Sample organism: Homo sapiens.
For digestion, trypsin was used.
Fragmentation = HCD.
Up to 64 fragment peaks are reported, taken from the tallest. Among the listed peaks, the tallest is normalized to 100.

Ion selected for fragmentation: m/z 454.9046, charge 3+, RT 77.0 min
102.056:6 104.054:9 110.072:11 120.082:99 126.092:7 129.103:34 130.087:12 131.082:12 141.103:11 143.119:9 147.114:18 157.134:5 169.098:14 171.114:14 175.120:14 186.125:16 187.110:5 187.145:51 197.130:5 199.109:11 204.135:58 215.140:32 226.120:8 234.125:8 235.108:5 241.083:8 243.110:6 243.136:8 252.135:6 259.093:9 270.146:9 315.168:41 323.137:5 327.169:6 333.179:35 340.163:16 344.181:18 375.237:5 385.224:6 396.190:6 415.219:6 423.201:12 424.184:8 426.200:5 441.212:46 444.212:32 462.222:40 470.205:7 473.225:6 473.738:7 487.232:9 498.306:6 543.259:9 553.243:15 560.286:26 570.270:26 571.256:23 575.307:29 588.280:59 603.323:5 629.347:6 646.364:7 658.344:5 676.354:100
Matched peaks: 147.114 = y1 +K, 204.135 = y2 +G, 333.179 = y3 +E, 462.222 = y4 +E, 575.307 = y5 +L, 676.354 = y6 +T, 199.109 = b2 +TP, 270.146 = b3 +A, 327.169 = b4 +G, 441.212 = b5 +N, 588.280 = b6 +F, 129.103 = y1-H2O, 130.087 = y1-NH3, 186.125 = y2-H2O, 187.110 = y2-NH3, 315.168 = y3-H2O, 444.212 = y4-H2O, 658.344 = y6-H2O, 252.135 = b3-H2O, 423.201 = b5-H2O, 424.184 = b5-NH3, 570.270 = b6-H2O, 571.256 = b6-NH3, 171.114 = a2, 560.286 = a6, 141.103 = int. PA-CO, 169.098 = int. PA, 187.145 = int. TL-CO, 197.130 = int. TL-H2O, 215.140 = int. TL, 226.120 = int. PAG, 241.083 = int. EE-H2O, 243.110 = int. AGN, 243.136 = int. LE, 259.093 = int. EE, 340.163 = int. PAGN, 344.181 = int. TLE, 473.225 = int. TLEE, 487.232 = int. PAGNF, 102.056 = immonium E, 120.082 = immonium F
Putative peptide: TPAGNFVTLEEGK, 99%
PTMs: none
Elemental formula: C60H95N15O21
Precursor mass error: +6.8 ppm
Matched intensity: 85%
Bond coverage: 11 of 12
Source protein: Nicotinamide phosphoribosyltransferase (NAMPT, P43490)
Residues: 435-447